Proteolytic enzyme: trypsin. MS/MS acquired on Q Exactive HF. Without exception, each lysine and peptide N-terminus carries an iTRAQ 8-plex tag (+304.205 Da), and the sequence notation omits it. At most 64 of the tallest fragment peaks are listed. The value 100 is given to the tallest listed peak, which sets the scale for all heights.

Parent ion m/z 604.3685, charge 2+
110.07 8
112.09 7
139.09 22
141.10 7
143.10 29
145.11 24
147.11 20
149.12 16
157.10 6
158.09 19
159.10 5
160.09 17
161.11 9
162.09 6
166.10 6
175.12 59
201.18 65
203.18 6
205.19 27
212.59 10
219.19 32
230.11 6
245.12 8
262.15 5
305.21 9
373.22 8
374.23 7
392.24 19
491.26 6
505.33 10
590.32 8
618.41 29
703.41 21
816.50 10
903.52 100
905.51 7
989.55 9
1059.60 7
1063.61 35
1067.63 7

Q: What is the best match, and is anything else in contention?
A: SLLVQTSR
Match confidence: 99%

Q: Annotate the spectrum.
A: 112.09 imm(R-NH3), 158.09 y1-NH3+, 175.12 y1+, 245.12 y2-NH3+, 262.15 y2+, 305.21 whole tag, 392.24 b1+, 491.26 y4+, 505.33 b2+, 590.32 y5+, 618.41 b3+, 703.41 y6+, 816.50 y7+